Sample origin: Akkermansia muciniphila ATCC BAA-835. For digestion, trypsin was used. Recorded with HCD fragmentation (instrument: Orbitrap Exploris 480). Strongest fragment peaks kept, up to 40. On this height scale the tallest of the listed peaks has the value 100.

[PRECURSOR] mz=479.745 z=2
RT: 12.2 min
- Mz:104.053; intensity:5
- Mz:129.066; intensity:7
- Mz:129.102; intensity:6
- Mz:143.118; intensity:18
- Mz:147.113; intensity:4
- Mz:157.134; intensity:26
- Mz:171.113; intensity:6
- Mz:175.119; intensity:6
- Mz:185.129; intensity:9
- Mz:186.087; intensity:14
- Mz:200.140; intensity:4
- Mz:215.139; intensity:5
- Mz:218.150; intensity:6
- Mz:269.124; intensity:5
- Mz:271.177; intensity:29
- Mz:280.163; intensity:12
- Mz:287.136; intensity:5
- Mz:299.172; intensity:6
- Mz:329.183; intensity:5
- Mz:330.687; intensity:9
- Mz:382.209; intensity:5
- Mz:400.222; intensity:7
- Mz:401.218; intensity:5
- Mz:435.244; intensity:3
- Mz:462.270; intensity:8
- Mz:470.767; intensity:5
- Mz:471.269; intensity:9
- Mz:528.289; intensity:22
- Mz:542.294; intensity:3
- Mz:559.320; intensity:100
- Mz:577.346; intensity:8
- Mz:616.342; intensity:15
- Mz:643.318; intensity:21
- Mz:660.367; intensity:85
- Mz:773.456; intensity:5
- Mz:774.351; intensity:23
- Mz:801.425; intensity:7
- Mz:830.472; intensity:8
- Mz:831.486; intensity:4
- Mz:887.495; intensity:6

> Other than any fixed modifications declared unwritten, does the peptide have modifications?
Negative.

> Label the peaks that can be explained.
104.053 imm(M), 157.134 a2, 185.129 b2, 471.269 y4, 528.289 y5, 643.318 y6, 774.351 y7

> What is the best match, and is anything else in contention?
AIMDGPARQ
Probability correct: 99%
Probably co-isolated: AGGITPSTVR (2+, m/z 479.77): 129.066 b2, 175.119 y1, 186.087 b3, 299.172 b4, 400.222 b5, 462.270 y4, 559.320 y5, 660.367 y6, 773.456 y7, 830.472 y8, 887.495 y9